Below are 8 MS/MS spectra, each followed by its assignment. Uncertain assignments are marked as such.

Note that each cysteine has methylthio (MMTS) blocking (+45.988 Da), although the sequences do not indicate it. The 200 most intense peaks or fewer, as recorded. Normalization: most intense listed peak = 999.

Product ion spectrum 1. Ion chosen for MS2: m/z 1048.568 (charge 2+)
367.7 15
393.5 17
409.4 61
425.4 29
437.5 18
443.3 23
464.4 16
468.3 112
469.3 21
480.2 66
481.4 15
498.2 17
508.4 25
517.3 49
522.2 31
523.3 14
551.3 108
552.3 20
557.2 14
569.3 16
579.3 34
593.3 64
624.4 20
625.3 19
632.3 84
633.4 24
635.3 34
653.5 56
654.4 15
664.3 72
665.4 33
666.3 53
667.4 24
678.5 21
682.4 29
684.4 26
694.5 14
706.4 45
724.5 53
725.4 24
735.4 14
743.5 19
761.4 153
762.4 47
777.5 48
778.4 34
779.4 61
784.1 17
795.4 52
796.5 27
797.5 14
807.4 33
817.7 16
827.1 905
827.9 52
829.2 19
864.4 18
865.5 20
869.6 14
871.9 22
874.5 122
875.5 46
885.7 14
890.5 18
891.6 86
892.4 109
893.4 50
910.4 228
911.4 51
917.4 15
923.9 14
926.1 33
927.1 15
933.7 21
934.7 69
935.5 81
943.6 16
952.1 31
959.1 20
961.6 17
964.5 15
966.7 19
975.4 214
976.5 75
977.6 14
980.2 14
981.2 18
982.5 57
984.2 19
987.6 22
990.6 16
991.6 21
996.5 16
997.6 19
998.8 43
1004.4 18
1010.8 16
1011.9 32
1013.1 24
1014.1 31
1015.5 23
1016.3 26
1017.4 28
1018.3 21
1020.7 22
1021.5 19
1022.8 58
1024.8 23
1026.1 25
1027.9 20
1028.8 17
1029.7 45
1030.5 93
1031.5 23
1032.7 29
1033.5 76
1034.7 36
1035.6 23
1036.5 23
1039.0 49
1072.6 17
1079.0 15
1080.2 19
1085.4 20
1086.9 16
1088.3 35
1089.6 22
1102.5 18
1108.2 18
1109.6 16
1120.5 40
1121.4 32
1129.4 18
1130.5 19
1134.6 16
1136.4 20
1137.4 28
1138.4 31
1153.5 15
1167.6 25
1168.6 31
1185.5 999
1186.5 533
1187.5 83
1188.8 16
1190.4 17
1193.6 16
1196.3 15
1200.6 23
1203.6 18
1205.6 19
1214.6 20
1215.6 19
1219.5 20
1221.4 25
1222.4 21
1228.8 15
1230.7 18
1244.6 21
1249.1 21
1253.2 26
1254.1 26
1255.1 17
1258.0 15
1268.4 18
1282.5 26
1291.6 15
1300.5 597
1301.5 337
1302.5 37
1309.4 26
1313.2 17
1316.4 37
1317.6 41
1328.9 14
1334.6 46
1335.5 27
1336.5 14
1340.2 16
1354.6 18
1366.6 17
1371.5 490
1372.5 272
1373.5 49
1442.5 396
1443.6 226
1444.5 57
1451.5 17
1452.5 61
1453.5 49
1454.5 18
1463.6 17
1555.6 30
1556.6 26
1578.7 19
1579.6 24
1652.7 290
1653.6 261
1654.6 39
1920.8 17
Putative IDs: {"LLSEPIAADPITLEDQLTR isolated at M+1": 0.99}
Monoisotopic mass: 2094.1208 Da; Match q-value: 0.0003
Interpreted peaks:
517.3,y4
632.3,y5
761.4,y6
874.5,y7
975.4,y8
1185.5,y10
1300.5,y11
1371.5,y12
1442.5,y13
1555.6,y14
1652.7,y15
827.1,y15++
891.6,y16++
935.5,y17++
653.5,b6
724.5,b7
795.4,b8
910.4,b9
1120.5,b11
1334.6,b13
1168.6,y10-NH3
1282.5,y11-H2O
522.2,b5-H2O
635.3,b6-H2O
706.4,b7-H2O
892.4,b9-H2O
523.3,b5-H2O isotope
633.4,y5 isotope
654.4,b6 isotope
725.4,b7 isotope
762.4,y6 isotope
796.5,b8 isotope
875.5,y7 isotope
893.4,b9-H2O isotope
911.4,b9 isotope
976.5,y8 isotope
1121.4,b11 isotope
1186.5,y10 isotope
1301.5,y11 isotope
1335.5,b13 isotope
1372.5,y12 isotope
1443.6,y13 isotope
1556.6,y14 isotope
1653.6,y15 isotope

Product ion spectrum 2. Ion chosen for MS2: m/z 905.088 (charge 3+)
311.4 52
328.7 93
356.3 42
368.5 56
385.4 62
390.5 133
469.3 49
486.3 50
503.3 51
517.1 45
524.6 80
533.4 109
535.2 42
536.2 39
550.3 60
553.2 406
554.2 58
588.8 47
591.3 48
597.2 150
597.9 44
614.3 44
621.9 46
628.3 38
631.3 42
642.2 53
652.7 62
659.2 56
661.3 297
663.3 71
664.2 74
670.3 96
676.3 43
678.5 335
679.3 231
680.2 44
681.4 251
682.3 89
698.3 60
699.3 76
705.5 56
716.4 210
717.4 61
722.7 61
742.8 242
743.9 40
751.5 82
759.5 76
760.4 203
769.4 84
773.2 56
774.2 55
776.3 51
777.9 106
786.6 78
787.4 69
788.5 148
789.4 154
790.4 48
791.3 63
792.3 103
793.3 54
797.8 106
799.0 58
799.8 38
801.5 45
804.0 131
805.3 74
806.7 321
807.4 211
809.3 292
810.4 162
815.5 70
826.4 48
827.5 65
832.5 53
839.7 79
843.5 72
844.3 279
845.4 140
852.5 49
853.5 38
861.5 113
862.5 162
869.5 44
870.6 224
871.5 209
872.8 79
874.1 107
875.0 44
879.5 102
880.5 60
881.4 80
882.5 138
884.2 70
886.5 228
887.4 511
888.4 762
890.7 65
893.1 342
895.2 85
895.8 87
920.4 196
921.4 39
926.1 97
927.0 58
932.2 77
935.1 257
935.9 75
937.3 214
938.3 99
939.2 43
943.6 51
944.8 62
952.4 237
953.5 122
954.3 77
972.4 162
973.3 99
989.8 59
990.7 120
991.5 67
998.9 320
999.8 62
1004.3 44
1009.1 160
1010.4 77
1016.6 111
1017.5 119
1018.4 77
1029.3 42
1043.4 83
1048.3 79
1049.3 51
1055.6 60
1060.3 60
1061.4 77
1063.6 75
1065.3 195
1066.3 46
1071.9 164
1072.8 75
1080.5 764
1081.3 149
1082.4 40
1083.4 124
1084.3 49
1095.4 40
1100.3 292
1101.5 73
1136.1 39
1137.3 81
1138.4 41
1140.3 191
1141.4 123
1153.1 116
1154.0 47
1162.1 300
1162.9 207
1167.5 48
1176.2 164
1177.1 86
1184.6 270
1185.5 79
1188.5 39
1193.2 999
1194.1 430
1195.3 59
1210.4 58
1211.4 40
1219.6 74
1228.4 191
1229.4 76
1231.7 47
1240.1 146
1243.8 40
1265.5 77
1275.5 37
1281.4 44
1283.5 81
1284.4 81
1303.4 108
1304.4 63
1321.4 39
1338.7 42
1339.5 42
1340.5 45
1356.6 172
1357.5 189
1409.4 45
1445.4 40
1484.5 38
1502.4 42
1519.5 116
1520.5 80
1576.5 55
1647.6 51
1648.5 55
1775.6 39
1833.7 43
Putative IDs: {"QAQPQYQQQQQYQQQQQYDQK isolated at M+1": 0.98}
Monoisotopic mass: 2711.2324 Da; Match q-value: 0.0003
Interpreted peaks:
681.4,y5
809.3,y6
937.3,y7
1065.3,y8
533.4,y8++
597.2,y9++
1484.5,y11
742.8,y11++
806.7,y12++
935.1,y14++
998.9,y15++
1193.2,y18++
716.4,b6
844.3,b7
972.4,b8
1100.3,b9
1228.4,b10
1519.5,b12
760.4,b12++
1647.6,b13
1775.6,b14
888.4,b14++
952.4,b15++
1016.6,b16++
1162.1,b18++
663.3,y5-H2O
664.2,y5-NH3
797.8,y12-H2O++
1083.4,b9-NH3
751.5,b12-H2O++
879.5,b14-H2O++
1153.1,b18-H2O++
553.2,y4 or b5
678.5,y10++ or b11++
1080.5,y16++ or b17++
1283.5,b20++ or y20-H2O++
1356.6,y10 or b11
682.3,y5 isotope
717.4,b6 isotope
810.4,y6 isotope
845.4,b7 isotope
938.3,y7 isotope
973.3,b8 isotope
1066.3,y8 isotope
1084.3,b9-NH3 isotope
1101.5,b9 isotope
1229.4,b10 isotope
1520.5,b12 isotope
1648.5,b13 isotope

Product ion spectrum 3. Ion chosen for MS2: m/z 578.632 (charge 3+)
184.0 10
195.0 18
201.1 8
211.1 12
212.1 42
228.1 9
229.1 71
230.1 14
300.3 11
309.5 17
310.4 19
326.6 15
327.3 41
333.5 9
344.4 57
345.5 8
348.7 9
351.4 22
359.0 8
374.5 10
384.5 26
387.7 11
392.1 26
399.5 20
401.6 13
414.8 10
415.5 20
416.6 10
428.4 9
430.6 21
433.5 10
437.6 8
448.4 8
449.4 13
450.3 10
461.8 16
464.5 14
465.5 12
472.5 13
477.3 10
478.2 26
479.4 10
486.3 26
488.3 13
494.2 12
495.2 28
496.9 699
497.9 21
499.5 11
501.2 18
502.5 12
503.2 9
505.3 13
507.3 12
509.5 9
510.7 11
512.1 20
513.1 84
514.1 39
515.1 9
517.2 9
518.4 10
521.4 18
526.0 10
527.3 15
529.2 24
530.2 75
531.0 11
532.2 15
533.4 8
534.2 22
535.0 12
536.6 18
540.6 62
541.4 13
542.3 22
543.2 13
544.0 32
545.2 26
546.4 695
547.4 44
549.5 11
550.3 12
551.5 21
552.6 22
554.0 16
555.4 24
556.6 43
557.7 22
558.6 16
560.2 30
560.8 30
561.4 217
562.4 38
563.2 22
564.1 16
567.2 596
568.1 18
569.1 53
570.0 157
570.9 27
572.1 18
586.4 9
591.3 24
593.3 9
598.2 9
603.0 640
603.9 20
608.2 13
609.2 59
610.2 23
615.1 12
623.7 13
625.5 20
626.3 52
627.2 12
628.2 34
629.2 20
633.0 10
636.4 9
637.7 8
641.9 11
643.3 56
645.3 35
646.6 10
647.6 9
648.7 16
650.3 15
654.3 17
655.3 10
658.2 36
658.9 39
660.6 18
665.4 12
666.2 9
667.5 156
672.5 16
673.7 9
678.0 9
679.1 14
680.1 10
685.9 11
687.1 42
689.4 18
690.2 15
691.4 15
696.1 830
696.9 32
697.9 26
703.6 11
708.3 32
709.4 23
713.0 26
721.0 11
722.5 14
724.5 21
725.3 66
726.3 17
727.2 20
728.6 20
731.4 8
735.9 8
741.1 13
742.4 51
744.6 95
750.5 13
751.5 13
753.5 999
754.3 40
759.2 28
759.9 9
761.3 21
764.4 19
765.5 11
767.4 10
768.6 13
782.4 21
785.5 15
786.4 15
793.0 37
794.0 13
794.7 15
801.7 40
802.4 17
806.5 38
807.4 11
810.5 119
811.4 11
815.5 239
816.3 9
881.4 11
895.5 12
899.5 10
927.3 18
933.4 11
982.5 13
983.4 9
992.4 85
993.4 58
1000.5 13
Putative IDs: {"NNN(+0.98)GEIVPLHVQVGDK": 0.99}
Monoisotopic mass: 1732.8744 Da; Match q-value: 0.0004
Interpreted peaks:
645.3,y6
782.4,y7
992.4,y9
496.9,y9++
603.0,y11++
667.5,y12++
696.1,y13++
753.5,y14++
810.5,y15++
229.1,b2
530.2,b5
643.3,b6
742.4,b7
744.6,y14-H2O++
513.1,b5-NH3
546.4,y5 or y10++
514.1,b5-NH3 isotope
531.0,b5 isotope
993.4,y9 isotope

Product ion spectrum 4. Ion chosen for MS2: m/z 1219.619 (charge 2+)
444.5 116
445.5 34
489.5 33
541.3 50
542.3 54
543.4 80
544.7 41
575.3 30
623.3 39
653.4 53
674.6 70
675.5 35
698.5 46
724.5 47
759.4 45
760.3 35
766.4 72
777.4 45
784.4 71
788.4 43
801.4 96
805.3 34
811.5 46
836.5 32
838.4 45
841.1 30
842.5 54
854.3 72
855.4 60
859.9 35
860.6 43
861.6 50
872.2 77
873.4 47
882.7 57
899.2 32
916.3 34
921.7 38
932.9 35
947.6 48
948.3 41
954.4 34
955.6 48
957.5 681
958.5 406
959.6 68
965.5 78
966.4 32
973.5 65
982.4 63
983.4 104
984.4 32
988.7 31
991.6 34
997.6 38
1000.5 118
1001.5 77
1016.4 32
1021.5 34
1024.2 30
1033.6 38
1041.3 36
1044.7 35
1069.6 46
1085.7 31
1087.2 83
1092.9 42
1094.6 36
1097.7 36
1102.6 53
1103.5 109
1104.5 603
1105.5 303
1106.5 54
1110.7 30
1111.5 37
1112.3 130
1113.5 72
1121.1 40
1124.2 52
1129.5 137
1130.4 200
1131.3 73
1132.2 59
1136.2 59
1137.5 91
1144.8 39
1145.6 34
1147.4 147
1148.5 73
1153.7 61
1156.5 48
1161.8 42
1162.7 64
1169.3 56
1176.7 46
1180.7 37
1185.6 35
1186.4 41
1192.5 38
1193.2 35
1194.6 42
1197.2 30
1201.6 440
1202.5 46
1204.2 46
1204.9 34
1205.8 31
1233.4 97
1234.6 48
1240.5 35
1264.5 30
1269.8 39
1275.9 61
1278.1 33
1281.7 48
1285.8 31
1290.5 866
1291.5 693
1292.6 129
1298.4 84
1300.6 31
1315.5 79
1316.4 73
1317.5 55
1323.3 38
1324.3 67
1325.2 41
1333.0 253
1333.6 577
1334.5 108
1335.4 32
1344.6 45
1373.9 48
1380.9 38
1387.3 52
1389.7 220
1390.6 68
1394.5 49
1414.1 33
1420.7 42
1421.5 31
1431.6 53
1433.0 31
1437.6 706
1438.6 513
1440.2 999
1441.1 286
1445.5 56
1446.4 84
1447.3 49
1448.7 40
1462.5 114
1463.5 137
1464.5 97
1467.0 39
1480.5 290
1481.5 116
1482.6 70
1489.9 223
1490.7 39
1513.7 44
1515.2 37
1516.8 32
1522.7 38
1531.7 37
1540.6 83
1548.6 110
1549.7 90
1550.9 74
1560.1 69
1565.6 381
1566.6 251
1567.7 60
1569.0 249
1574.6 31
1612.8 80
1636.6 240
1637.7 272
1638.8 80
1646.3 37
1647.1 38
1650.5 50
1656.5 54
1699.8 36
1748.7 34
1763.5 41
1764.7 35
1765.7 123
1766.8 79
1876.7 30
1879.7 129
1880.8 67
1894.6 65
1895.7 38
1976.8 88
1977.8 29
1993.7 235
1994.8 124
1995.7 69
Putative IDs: {"ITGATNNEAQFGEFPWMVAILK isolated at M+1": 0.99}
Monoisotopic mass: 2436.2148 Da; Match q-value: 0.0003
Interpreted peaks:
543.4,y5
957.5,y8
1104.5,y9
1233.4,y10
1290.5,y11
1437.6,y12
1565.6,y13
1636.6,y14
1765.7,y15
1879.7,y16
1112.3,y20++
872.2,b9
1000.5,b10
1147.4,b11
1333.6,b13
1480.5,b14
1894.6,b17
1548.6,y13-NH3
854.3,b9-H2O
983.4,b10-NH3
1130.4,b11-NH3
1186.4,b12-H2O
1315.5,b13-H2O
1462.5,b14-H2O
1463.5,b14-NH3
1876.7,b17-H2O
1976.8,b18-NH3 or y17-NH3
1993.7,b18 or y17
873.4,b9 isotope
958.5,y8 isotope
984.4,b10-NH3 isotope
1001.5,b10 isotope
1105.5,y9 isotope
1131.3,b11-NH3 isotope
1148.5,b11 isotope
1234.6,y10 isotope
1291.5,y11 isotope
1334.5,b13 isotope
1438.6,y12 isotope
1464.5,b14-NH3 isotope
1481.5,b14 isotope
1549.7,y13-NH3 isotope
1566.6,y13 isotope
1637.7,y14 isotope
1766.8,y15 isotope
1880.8,y16 isotope
1895.7,b17 isotope

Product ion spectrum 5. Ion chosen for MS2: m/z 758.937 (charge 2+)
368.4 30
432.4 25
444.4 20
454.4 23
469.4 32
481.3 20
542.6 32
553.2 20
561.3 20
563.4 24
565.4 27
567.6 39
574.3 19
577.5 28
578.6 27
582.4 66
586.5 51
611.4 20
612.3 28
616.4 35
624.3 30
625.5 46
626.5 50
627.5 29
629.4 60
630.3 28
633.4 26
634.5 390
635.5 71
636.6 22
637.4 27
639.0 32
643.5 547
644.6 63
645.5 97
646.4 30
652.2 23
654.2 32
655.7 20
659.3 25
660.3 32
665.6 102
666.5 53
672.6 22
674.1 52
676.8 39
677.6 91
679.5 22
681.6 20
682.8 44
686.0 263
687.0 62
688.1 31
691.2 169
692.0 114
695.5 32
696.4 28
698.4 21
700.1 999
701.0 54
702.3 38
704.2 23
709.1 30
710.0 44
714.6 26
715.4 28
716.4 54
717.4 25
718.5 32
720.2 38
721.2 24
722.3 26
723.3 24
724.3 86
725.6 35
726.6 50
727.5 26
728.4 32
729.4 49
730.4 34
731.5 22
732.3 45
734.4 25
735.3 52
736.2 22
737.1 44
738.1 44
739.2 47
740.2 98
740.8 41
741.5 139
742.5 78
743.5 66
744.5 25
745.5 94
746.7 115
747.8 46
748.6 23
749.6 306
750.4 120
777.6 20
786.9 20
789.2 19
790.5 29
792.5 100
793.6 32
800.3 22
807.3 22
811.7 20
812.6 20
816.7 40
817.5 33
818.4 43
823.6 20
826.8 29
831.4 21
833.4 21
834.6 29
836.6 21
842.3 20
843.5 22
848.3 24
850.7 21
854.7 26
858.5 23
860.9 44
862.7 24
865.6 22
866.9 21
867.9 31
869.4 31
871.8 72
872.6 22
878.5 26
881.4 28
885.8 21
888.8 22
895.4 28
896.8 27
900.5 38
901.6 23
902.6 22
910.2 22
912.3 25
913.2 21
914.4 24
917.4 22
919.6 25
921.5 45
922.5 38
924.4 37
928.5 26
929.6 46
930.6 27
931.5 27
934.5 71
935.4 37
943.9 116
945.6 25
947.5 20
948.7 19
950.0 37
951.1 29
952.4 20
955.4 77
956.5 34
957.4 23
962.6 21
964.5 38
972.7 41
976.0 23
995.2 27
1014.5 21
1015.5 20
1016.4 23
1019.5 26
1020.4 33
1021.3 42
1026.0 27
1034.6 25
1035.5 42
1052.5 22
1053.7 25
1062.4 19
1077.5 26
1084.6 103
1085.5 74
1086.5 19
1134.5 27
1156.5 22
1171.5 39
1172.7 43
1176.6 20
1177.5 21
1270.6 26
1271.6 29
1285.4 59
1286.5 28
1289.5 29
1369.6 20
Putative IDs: {"ILLNKPIYESNIV isolated at M+1": 0.90}
Monoisotopic mass: 1514.8708 Da; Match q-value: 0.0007
Interpreted peaks:
561.3,y5
724.3,y6
934.5,y8
1176.6,y10
645.5,y11++
582.4,b5
792.5,b7
1084.6,b9
643.5,b11++
700.1,b12++
565.4,b5-NH3
634.5,b11-H2O++
749.6,p-H2O++
793.6,b7 isotope
935.4,y8 isotope
1085.5,b9 isotope

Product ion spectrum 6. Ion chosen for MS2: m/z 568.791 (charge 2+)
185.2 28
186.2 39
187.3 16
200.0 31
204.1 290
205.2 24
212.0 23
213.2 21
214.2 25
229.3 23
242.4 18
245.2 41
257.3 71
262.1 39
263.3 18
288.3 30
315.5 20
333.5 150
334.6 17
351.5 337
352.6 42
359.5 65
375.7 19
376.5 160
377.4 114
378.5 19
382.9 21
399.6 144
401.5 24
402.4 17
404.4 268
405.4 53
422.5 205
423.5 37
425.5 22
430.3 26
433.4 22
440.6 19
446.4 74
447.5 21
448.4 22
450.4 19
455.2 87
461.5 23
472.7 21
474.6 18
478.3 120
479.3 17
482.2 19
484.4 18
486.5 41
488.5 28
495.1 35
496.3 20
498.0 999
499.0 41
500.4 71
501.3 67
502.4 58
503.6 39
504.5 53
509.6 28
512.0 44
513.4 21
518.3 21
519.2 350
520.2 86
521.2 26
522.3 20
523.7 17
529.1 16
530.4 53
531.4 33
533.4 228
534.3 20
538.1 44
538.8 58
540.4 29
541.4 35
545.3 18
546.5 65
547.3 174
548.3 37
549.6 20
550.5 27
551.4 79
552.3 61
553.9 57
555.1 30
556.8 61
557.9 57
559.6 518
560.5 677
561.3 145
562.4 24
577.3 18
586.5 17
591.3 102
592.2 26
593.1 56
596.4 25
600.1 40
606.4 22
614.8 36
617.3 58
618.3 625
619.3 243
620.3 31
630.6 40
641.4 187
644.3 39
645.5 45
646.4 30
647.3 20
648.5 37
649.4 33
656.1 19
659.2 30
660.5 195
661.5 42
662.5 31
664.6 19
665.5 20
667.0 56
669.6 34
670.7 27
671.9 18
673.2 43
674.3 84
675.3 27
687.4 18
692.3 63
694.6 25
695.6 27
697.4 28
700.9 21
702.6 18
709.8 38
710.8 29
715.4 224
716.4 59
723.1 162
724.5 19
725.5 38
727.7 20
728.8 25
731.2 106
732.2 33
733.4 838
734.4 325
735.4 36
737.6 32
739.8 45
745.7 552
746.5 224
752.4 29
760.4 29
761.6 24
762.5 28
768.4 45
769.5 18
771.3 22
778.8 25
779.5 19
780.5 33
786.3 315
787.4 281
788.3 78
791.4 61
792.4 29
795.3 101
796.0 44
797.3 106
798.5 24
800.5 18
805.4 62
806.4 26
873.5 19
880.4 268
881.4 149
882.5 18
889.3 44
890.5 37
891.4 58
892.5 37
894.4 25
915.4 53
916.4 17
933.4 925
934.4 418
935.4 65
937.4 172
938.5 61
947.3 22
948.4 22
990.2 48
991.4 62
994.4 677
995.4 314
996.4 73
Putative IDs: {"AAGGFDPVAFGK": 0.99}
Monoisotopic mass: 1135.5662 Da; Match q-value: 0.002
Interpreted peaks:
204.1,y2
618.3,y6
733.4,y7
880.4,y8
937.4,y9
994.4,y10
498.0,y10++
533.4,y11++
200.0,b3
519.2,b6
715.4,b8
786.3,b9
933.4,b10
768.4,b9-H2O
915.4,b10-H2O
559.6,p-H2O++
520.2,b6 isotope
619.3,y6 isotope
734.4,y7 isotope
769.5,b9-H2O isotope
881.4,y8 isotope
916.4,b10-H2O isotope
934.4,b10 isotope
938.5,y9 isotope
995.4,y10 isotope

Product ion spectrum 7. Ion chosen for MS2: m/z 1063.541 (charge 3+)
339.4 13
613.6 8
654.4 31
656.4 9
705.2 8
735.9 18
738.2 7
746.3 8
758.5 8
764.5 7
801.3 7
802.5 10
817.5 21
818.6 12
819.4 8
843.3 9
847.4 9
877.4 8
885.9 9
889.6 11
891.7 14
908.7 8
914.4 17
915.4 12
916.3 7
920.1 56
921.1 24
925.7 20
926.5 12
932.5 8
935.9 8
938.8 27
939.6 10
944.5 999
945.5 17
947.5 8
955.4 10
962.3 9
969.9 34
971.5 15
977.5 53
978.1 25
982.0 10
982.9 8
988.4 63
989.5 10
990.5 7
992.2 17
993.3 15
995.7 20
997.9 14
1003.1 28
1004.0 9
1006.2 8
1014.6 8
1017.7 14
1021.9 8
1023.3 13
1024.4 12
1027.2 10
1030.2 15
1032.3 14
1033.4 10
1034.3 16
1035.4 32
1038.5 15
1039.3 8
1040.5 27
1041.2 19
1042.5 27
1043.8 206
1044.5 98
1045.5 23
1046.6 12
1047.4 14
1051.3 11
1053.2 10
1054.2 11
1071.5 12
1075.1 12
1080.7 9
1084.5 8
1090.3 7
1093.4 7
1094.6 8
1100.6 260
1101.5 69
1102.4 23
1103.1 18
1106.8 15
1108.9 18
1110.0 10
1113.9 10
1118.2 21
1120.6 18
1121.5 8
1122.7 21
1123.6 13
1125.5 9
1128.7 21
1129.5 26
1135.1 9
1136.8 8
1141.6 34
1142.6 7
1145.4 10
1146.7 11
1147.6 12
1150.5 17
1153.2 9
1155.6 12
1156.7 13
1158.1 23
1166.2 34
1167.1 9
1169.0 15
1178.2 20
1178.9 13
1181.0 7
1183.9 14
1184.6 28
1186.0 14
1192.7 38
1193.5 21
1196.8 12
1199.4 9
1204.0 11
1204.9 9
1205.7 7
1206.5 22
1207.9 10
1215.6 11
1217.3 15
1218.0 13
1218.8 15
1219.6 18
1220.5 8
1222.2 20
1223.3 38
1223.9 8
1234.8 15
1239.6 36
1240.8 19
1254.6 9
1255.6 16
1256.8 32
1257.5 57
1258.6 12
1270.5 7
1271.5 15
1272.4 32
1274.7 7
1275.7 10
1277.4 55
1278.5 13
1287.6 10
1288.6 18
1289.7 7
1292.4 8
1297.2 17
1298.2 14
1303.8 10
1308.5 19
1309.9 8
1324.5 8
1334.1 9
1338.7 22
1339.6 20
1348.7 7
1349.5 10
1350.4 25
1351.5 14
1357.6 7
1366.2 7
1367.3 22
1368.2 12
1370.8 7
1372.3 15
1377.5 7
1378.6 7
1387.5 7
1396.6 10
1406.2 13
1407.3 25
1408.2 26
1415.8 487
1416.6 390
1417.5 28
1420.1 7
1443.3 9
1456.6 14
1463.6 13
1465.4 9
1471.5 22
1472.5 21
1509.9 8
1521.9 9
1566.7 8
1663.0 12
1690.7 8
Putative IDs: {"GISVPGYEQGNFVGPTILTDVKPNMLCYK isolated at M+2": 0.80, "GISVPGYEQGN(+0.98)FVGPTILTDVKPNMLCYK isolated at M+1": 0.05}
Deamidation and a 13C precursor both add about 1 Da.
Interpreted peaks, assuming the first:
817.5,y6
1042.5,y8
1141.6,y9
1256.8,y10
920.1,y16++
969.9,y17++
1192.7,y21++
1338.7,y23++
1367.3,y24++
1415.8,y25++
944.5,y25+++
988.4,b10
1239.6,y10-NH3
818.6,y6 isotope
989.5,b10 isotope
1142.6,y9 isotope
1240.8,y10-NH3 isotope

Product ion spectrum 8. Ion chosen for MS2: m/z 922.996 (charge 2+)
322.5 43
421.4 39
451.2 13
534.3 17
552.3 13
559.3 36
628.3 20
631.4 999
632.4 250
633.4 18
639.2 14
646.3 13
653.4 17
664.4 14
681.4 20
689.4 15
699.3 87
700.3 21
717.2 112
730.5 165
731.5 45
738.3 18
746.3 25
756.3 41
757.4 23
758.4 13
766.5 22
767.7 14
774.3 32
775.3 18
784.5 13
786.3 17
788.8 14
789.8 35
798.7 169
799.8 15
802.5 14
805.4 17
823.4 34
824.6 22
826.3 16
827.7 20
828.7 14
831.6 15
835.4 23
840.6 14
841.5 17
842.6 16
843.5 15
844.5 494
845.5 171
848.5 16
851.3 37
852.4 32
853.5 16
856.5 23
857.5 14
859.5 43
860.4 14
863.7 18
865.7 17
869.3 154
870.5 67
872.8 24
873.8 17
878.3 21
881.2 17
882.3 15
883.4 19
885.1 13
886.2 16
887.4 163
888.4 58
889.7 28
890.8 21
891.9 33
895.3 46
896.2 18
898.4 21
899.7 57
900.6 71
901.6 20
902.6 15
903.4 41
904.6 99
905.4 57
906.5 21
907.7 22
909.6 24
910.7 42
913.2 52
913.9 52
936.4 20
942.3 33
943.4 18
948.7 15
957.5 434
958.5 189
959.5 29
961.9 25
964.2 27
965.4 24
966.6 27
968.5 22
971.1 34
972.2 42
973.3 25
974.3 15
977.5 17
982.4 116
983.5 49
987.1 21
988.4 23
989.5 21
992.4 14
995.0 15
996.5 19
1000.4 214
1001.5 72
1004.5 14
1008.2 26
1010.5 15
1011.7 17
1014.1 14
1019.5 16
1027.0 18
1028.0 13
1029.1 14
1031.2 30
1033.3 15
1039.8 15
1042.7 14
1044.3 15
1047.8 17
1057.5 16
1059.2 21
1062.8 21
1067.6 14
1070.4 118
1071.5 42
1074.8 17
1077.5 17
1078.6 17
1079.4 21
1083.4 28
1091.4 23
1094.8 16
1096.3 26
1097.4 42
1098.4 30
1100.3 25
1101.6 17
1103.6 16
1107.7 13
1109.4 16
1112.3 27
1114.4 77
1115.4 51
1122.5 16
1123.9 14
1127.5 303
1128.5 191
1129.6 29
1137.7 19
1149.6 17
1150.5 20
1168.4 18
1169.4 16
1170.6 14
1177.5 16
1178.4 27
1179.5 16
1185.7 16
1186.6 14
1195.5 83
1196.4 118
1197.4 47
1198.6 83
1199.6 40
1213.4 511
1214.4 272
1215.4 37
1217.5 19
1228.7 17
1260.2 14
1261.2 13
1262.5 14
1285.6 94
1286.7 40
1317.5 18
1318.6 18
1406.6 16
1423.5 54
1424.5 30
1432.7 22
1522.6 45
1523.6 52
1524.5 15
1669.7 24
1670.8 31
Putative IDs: {"TFYM(+15.99)SAGLINVPIVFR isolated at M+1": 0.99}
Monoisotopic mass: 1842.9702 Da; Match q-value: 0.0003
Interpreted peaks:
631.4,y5
730.5,y6
844.5,y7
957.5,y8
1070.4,y9
1127.5,y10
1198.6,y11
1285.6,y12
1432.7,y13
798.7,y14++
559.3,b4
717.2,b6
774.3,b7
887.4,b8
1000.4,b9
1114.4,b10
1213.4,b11
1423.5,b13
1522.6,b14
1669.7,b15
699.3,b6-H2O
756.3,b7-H2O
869.3,b8-H2O
982.4,b9-H2O
1097.4,b10-NH3
1195.5,b11-H2O
1196.4,b11-NH3
746.3,a7
632.4,y5 isotope
700.3,b6-H2O isotope
731.5,y6 isotope
757.4,b7-H2O isotope
775.3,b7 isotope
845.5,y7 isotope
870.5,b8-H2O isotope
888.4,b8 isotope
958.5,y8 isotope
983.5,b9-H2O isotope
1001.5,b9 isotope
1071.5,y9 isotope
1098.4,b10-NH3 isotope
1115.4,b10 isotope
1128.5,y10 isotope
1197.4,b11-NH3 isotope
1199.6,y11 isotope
1214.4,b11 isotope
1286.7,y12 isotope
1424.5,b13 isotope
1523.6,b14 isotope
1670.8,b15 isotope

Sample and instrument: The sample analysed here came from Bemisia tabaci. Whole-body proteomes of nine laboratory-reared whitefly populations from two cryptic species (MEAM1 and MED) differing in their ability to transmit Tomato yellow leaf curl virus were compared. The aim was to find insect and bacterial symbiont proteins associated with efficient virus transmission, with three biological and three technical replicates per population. Experimental condition: material: whole adult insects; medium: cotton seedlings. Proteins were subjected to digestion with trypsin. Run on LTQ Orbitrap Velos. MS2 resolution: low (0.5 m/z tolerance).